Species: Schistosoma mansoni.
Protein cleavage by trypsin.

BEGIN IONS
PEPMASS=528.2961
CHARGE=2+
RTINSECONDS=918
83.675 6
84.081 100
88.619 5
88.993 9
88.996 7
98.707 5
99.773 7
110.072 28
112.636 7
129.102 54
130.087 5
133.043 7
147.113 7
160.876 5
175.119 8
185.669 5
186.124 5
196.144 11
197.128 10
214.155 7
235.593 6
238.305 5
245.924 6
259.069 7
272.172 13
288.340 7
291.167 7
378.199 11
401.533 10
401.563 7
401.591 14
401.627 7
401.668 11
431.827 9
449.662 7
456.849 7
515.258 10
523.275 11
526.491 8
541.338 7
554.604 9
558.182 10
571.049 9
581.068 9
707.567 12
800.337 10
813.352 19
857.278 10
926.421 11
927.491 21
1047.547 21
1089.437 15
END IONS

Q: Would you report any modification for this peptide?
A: No modification to report.

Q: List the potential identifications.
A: KGEIIHSSGK (prob. 99%)

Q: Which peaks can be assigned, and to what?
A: 84.08 -> K-17 immonium; 129.10 -> y_1-18; 110.07 -> H immonium; 927.49 -> y_9; 378.20 -> y_4; 515.26 -> y_5; 291.17 -> y_3; 541.34 -> b_5; 147.11 -> y_1; 130.09 -> y_1-17; 186.12 -> b_2